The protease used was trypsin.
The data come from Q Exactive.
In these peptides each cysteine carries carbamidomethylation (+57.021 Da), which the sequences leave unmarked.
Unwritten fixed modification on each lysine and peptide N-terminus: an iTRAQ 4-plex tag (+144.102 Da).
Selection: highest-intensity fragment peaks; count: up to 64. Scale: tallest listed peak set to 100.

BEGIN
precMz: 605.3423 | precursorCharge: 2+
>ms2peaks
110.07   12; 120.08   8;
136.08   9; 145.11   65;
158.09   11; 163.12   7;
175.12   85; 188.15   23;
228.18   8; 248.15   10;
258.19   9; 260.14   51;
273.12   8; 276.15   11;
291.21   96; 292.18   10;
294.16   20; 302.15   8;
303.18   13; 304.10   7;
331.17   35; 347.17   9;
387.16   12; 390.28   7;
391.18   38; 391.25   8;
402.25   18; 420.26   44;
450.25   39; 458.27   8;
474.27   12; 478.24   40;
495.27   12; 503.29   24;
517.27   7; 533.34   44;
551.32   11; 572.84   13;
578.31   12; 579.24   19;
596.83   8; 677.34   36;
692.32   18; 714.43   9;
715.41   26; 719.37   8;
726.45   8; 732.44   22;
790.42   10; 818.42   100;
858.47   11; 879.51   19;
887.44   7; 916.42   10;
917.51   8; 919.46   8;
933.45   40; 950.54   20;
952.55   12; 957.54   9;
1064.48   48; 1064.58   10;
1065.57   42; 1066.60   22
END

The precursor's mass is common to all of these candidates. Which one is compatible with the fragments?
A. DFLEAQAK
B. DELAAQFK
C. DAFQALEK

DAFQALEK, listed as C. The counts of b and y ions that match are 5 for A, 4 for B and 12 for C.

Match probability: 0.90
Assigned peaks: {"120.08": "Imm-F", "145.11": "whole tag", "260.14": "b1", "291.21": "y1", "303.18": "a2", "331.17": "b2", "347.17": "int AFQ", "402.25": "y2-H2O", "420.26": "y2", "450.25": "a3", "478.24": "b3", "533.34": "y3", "596.83": "precursor-NH3(2+)", "677.34": "b5", "714.43": "y5-H2O", "715.41": "y5-NH3", "732.44": "y5", "790.42": "b6", "879.51": "y6", "919.46": "b7", "950.54": "y7"}